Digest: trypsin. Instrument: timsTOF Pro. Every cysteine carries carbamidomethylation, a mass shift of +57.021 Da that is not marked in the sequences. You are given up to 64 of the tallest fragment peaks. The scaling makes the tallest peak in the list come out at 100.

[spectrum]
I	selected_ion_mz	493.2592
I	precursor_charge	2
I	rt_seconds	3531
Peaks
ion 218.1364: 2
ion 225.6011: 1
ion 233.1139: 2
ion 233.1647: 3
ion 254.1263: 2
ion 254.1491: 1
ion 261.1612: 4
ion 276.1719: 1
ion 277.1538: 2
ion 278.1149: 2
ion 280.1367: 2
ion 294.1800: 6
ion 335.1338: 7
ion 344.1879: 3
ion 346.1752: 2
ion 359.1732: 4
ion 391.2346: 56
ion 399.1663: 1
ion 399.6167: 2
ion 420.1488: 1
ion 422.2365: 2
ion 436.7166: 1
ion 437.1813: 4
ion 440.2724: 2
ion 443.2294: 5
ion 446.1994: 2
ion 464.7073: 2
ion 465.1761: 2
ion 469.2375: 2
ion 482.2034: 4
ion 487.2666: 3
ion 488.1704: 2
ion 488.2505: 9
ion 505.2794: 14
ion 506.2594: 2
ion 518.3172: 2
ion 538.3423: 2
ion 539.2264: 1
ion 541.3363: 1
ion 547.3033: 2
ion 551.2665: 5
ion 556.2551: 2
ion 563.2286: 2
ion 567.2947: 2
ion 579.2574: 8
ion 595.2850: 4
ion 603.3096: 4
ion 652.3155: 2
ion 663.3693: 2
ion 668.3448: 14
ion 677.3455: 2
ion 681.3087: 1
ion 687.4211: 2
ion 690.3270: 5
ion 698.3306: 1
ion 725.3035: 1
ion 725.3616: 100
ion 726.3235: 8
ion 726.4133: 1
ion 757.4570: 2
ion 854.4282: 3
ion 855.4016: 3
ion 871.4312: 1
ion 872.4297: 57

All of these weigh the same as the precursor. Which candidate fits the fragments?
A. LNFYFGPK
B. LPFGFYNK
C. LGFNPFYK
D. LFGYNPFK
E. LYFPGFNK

D

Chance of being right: 0.99
Ion assignments: 725.3616 -> y6, 872.4297 -> y7, 391.2346 -> y3, 668.3448 -> y5, 505.2794 -> y4, 488.2505 -> y4-17, 335.1338 -> internal GYN, 294.1800 -> y2, 595.2850 -> b5, 482.2034 -> internal FGYN, 359.1732 -> internal NPF, 261.1612 -> b2, 487.2666 -> y4-18, 855.4016 -> y7-17, 233.1647 -> a2, 567.2947 -> a5, 278.1149 -> internal YN, 277.1538 -> y2-17, 276.1719 -> y2-18, 436.7166 -> y7(2+)